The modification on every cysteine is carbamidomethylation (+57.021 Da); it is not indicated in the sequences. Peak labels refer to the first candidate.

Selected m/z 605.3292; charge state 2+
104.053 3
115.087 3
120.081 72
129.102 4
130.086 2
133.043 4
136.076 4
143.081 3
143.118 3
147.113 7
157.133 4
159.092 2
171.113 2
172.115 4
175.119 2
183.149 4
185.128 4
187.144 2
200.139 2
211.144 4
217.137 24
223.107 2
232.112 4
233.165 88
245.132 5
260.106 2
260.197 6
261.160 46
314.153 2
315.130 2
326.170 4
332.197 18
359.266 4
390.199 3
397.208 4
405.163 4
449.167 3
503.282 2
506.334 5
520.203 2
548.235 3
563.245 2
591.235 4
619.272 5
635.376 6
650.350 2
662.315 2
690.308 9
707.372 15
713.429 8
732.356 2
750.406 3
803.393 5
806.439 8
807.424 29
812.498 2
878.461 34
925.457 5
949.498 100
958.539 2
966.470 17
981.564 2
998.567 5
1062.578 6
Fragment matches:
147.113 y1
260.197 y2
359.266 y3
506.334 y4
635.376 y5
750.406 y6
807.424 y7
878.461 y8
949.498 y9
1062.578 y10
261.160 b2
332.197 b3
129.102 y1-H2O
130.086 y1-NH3
233.165 a2
115.087 int(AA-CO)
143.081 int(AA)
157.133 int(LA-CO)
185.128 int(LA)
315.130 int(AAGD)
449.167 int(GDEF)
120.081 immonium F
Ranking: {"FLAAGDEFVIK": "99%"}
Modifications: none
Precursor mass error: -0.2 ppm
Intensity explained: 71%
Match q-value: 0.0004
Observed mass: 1208.644 Da

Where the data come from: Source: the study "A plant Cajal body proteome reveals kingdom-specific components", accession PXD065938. Biological source: Nicotiana benthamiana. The sample: material: leaf nuclear fractions and isolated Cajal bodies; extract: fluorescence-activated sorted nuclei and particles, crosslink reversed; method: label-free, Orbitrap Exploris 480, top20 HCD; pooled peak list. Digest: trypsin. Peaks come from MaxQuant's processed lists, in which most multiply charged fragments are given as 1+.